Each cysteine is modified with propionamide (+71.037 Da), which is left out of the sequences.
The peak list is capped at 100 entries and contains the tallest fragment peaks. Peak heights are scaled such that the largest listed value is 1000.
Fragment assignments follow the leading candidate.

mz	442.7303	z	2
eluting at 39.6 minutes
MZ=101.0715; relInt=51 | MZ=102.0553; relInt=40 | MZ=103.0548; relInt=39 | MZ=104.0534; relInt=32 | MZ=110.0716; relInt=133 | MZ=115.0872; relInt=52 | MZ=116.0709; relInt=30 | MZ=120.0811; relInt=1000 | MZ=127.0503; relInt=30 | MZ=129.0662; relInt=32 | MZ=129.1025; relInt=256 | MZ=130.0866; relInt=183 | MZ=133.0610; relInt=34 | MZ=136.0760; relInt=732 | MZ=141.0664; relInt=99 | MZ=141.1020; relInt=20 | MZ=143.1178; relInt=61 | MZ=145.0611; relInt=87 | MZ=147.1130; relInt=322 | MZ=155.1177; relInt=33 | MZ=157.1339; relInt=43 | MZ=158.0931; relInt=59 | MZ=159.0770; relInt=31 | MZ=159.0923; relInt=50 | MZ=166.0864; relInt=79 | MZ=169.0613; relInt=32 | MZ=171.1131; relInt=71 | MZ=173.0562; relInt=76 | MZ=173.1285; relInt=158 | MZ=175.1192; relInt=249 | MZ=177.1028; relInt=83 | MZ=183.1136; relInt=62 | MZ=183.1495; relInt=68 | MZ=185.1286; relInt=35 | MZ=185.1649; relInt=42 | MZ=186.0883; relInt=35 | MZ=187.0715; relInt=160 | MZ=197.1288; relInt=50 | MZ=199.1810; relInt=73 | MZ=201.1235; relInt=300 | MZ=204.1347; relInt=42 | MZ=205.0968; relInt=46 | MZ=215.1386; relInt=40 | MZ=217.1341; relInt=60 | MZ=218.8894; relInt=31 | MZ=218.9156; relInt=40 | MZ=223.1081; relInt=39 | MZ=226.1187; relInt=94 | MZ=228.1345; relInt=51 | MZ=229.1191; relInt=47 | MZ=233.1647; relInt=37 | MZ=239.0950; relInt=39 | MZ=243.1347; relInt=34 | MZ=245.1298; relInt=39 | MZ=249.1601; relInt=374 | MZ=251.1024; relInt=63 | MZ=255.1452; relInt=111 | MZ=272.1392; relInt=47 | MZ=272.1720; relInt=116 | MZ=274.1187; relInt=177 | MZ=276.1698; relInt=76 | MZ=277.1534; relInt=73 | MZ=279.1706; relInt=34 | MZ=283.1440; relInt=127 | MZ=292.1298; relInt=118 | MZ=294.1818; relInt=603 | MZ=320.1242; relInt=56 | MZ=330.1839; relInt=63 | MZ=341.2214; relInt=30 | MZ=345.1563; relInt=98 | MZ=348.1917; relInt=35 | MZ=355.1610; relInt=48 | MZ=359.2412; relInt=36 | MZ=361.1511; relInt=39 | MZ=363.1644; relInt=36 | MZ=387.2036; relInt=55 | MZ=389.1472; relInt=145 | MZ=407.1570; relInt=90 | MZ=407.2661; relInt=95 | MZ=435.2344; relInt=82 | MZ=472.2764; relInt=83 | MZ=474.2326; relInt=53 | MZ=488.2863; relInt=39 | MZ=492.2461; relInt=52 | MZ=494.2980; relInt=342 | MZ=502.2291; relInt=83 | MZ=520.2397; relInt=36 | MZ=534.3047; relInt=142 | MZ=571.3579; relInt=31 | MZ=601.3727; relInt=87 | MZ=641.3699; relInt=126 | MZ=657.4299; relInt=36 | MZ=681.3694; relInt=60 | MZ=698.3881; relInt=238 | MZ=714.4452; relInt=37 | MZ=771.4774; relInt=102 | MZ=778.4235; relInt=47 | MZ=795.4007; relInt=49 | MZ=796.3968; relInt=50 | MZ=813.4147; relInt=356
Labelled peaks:
y1 +K: 147.1130
y2 +F: 294.1818
y3 +I: 407.2661
y4 +S: 494.2980
y5 +F: 641.3699
y6 +G: 698.3881
y7 +N[Deamidated]: 813.4147
b2 +AN[Deamidated]: 187.0715
y1-H2O: 129.1025
y1-NH3: 130.0866
y2-H2O: 276.1698
y2-NH3: 277.1534
y7-H2O: 795.4007
b2-H2O: 169.0613
a2: 159.0770
internal GFS-H2O: 274.1187
internal GFS: 292.1298
internal N[Deamidated]GF: 320.1242
internal FSI-H2O: 330.1839
internal FSI: 348.1917
internal N[Deamidated]GFS: 407.1570
imm(F): 120.0811
y7-H2O M+1: 796.3968
Proposed peptide: AN[Deamidated]GFSIFK (very high, 99%)
Modifications: deamidation on N2 | Formula: C42H61N9O12 | Matched intensity: 43% | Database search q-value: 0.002 | Neutral mass: 883.446 Da | Stretches of unproven order: none

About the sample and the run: The peptides come from proteins digested with trypsin. For these measurements the instrument was Q Exactive.